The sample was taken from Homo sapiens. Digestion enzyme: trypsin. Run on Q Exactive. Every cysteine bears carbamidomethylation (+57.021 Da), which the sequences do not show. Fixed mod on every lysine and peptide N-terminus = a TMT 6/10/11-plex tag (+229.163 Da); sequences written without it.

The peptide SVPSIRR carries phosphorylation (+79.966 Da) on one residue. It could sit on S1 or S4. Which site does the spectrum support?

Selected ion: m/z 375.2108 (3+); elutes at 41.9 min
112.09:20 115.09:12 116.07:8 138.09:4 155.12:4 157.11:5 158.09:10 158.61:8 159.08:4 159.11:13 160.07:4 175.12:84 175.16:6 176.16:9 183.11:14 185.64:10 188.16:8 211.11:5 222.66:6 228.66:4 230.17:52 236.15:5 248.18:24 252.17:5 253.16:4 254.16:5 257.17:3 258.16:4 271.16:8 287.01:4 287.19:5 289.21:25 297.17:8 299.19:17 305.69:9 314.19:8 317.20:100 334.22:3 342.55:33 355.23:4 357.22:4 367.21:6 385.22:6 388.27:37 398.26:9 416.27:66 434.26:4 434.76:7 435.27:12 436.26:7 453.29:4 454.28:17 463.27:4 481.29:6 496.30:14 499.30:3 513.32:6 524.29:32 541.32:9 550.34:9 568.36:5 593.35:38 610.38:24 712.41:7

The modification resides on S4; written in full, SVPS[Phospho]IRR. Placement on S4 fits b1+ at 317.20 and b2+ at 416.27; placement on S1 does not.

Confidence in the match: 0.99
Fragment ions:
175.12	y1+
222.66	y3++
317.20	b1+
416.27	b2+
513.32	b3+
157.11	y1-H2O+
158.09	y1-NH3+
314.19	y2-NH3+
257.17	y4-H3PO4++
610.38	y5-H3PO4+
305.69	y5-H3PO4++
355.23	y6-H3PO4++
398.26	b2-H2O+
289.21	a1+
388.27	a2+
342.55	precursor-H3PO4+++
112.09	imm. R-NH3
230.17	whole tag